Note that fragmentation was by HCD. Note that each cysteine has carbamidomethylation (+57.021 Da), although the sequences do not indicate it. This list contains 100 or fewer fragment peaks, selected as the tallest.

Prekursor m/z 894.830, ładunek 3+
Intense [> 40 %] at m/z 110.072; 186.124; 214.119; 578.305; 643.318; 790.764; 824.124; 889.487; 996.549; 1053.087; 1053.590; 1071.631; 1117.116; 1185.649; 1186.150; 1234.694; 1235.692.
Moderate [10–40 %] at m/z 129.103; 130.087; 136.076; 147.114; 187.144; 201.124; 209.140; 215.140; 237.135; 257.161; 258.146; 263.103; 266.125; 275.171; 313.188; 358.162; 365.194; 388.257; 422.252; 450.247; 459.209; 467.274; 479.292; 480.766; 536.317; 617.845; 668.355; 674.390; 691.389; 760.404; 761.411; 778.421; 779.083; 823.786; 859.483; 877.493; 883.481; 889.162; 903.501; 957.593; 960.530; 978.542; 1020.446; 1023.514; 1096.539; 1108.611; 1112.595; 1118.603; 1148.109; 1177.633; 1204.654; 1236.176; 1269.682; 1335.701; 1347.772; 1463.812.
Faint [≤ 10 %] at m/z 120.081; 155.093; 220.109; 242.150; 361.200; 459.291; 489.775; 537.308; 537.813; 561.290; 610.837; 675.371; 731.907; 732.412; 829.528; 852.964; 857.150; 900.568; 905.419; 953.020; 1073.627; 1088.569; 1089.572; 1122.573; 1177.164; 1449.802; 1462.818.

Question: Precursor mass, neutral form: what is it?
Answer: 2681.468 Da. Working: subtract the proton mass 1.00728 from the m/z, then multiply by 3.

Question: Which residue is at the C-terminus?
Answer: Glutamine, written Q.

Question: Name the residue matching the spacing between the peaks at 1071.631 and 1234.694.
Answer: Observed 163.063, residue mass 163.063, matched to tyrosine (Y).

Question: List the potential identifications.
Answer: NVVHQLSVTLEDLYNGATRKLALQ
Probability: 99%
Lower-ranked matches: n/a

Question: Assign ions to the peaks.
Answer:
110.072,Imm-H
136.076,Imm-Y
186.124,a2
187.144,int. TL-CO
201.124,int. LS
209.140,int. VH-CO
214.119,b2
215.140,int. TL
237.135,int. VH
242.150,y2-H2O
266.125,int. HQ
313.188,b3
358.162,int. LED
365.194,int. VHQ
422.252,a4
450.247,b4
459.209,int. TLED
479.292,y9++
480.766,b9-H2O++
489.775,b9++
536.317,y10++
537.308,b10-H2O++
537.813,b10-H2O++ 13C
578.305,b5
610.837,b11++
617.845,y11++
668.355,b12++
674.390,y12++
691.389,b6
731.907,y13++
732.412,y13++ 13C
760.404,b7-H2O
778.421,b7
790.764,y21+++
823.786,y22+++
824.124,y22+++ 13C
829.528,y7
852.964,y15++
859.483,b8-H2O
877.493,b8
889.162,precursor-NH3+++
900.568,y8
903.501,y16++
953.020,y17++
957.593,y9
960.530,b9-H2O
978.542,b9
996.549,y18++
1053.087,y19++
1053.590,y19++ 13C
1071.631,y10
1073.627,b10-H2O
1108.611,y20-NH3++
1117.116,y20++
1185.649,y21++
1186.150,y21++ 13C
1234.694,y11
1235.692,y11 13C
1335.701,b12
1347.772,y12
1462.818,y13